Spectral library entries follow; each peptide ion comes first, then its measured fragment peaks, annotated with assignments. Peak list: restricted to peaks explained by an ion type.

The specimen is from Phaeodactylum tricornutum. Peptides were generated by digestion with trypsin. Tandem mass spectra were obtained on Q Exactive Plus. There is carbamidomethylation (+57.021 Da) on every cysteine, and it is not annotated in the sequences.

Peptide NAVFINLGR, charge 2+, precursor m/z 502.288
112.087:2 immonium R-NH3
120.080:28 immonium F
143.117:7 internal AV-CO
157.108:2 y1-H2O+
158.092:53 a2+
169.060:2 b2-NH3+
171.112:3 internal AV
175.118:15 y1+
186.087:42 b2+
200.138:3 internal IN-CO
215.113:2 y2-NH3+
219.148:7 internal VF-CO
228.133:5 internal IN
232.140:4 y2+
233.164:8 internal FI-CO
247.143:4 internal VF
257.160:3 a3+
261.159:5 internal FI
267.144:4 b3-H2O+
268.128:10 b3-NH3+
285.154:34 b3+
328.196:2 y3-NH3+
345.223:4 y3+
375.201:6 internal FIN
432.225:1 b4+
442.238:4 y4-NH3+
459.266:20 y4+
474.269:2 internal VFIN
488.286:1 internal FINL
572.349:35 y5+
702.396:3 y6-NH3+
719.417:100 y6+
818.484:44 y7+
889.516:2 y8+
Confidence in the match: near certain

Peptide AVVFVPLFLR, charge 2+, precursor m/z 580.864
86.097:16 immonium L/I
112.087:1 immonium R-NH3
120.080:16 immonium F
143.117:52 a2+
158.092:2 y1-NH3+
171.112:65 b2+
171.146:2 internal VV-CO
175.118:16 y1+
183.148:5 internal PL-CO
197.128:1 internal VP
199.143:2 internal VV
211.143:7 internal PL
219.148:25 internal VF-CO
233.164:1 internal LF-CO
247.143:34 internal VF
261.159:3 internal LF
270.180:38 b3+
288.201:2 y2+
323.206:12 y5++
346.211:7 internal VVF
358.211:10 internal PLF
372.740:1 y6++
389.253:6 a4+
417.248:11 b4+
418.245:6 y3-NH3+
435.269:4 y3+
457.280:1 internal FVPL
471.294:4 internal PLFL
548.351:3 y4+
585.372:1 a6+
613.364:2 b6+
628.379:10 y5-NH3+
645.405:100 y5+
727.449:1 y6-NH3+
744.472:28 y6+
891.540:50 y7+
990.609:26 y8+
Confidence in the match: near certain

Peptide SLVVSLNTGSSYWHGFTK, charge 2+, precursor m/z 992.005
147.112:10 y1+
159.076:4 internal TG
169.097:4 internal VS-H2O
171.149:10 internal VV-CO
173.128:51 a2+
183.112:4 b2-H2O+
185.164:8 internal LV-CO
187.107:9 internal VS
199.143:7 internal VV
201.123:100 b2+
213.159:7 internal LV
228.134:3 internal LN
248.159:9 y2+
268.166:12 internal VVS-H2O
282.180:8 b3-H2O+
286.174:9 internal VVS
300.191:90 b3+
315.167:3 internal SLN
395.227:4 y3+
399.261:18 b4+
414.234:3 internal VSLN
452.247:24 y4+
468.280:8 b5-H2O+
486.291:7 b5+
589.307:39 y5+
775.389:18 y6+
784.361:2 y14-NH3++
842.411:8 y15++
938.458:9 y7+
983.473:6 precursor-NH3++
1025.482:10 y8+
1045.538:3 b11+
1112.522:8 y9+
1151.529:2 y10-H2O+
1169.538:28 y10+
1253.573:3 y11-NH3+
1270.586:27 y11+
1366.617:7 y12-H2O+
1384.624:29 y12+
1497.707:15 y13+
1498.699:16 y13+ isotope
1566.737:3 y14-H2O+
1567.726:11 y14-NH3+
1584.739:38 y14+
1666.781:3 y15-NH3+
1683.820:16 y15+
Confidence in the match: near certain

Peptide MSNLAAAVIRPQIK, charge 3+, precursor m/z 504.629
129.102:100 y1-H2O+
130.086:32 y1-NH3+
147.112:55 y1+
191.084:53 a2+
214.118:15 internal AAA
219.079:25 b2+
242.148:11 internal AAV
256.164:9 internal LAA
260.196:28 y2+
297.153:9 internal SNL-H2O
299.170:19 internal NLA
313.186:8 internal AAAV
315.110:12 b3-H2O+
315.164:33 internal SNL
333.121:18 b3+
386.200:11 internal SNLA
427.283:10 y7++
462.800:20 y8++
485.307:17 y4+
498.319:32 y9++
533.837:43 y10++
590.380:18 y11++
754.488:57 y6+
853.556:49 y7+
924.592:77 y8+
995.630:82 y9+
1066.668:59 y10+
Confidence in the match: near certain

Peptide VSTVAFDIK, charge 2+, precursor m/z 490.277
72.081:100 immonium V
74.060:11 immonium T
84.081:6 immonium K-NH3
86.097:26 immonium L/I
120.081:22 immonium F
129.102:13 y1-H2O+
130.086:5 y1-NH3+
143.117:3 internal VA-CO
147.112:15 y1+
159.112:21 a2+
161.091:1 internal ST-CO
169.096:3 b2-H2O+
171.076:2 internal ST-H2O
171.112:4 internal VA
173.128:15 internal TV-CO
183.112:6 internal TV-H2O
187.107:13 b2+
189.086:2 internal ST
191.117:1 internal AF-CO
201.123:10 internal TV
219.112:2 internal AF
242.185:2 y2-H2O+
254.149:2 internal TVA-H2O
260.196:25 y2+
263.101:2 internal FD
270.144:13 b3-H2O+
272.159:3 internal TVA
288.155:4 b3+
334.138:15 internal AFD
359.191:4 internal STVA
375.222:7 y3+
419.228:3 internal TVAF
433.207:5 internal VAFD
447.223:2 internal AFDI
522.290:8 y4+
593.327:21 y5+
692.395:9 y6+
793.442:8 y7+
880.473:8 y8+
Confidence in the match: near certain

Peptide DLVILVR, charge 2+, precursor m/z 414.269
72.081:32 immonium V
86.097:100 immonium L/I
88.040:2 a1+
158.091:1 y1-NH3+
175.118:9 y1+
185.164:45 internal LV-CO
199.179:8 internal IL-CO
201.122:30 a2+
213.159:17 internal LV
227.174:8 internal IL
229.117:20 b2+
326.241:3 internal LVI
328.185:1 b3+
387.268:5 y3+
500.353:10 y4+
599.421:7 y5+
Confidence in the match: very likely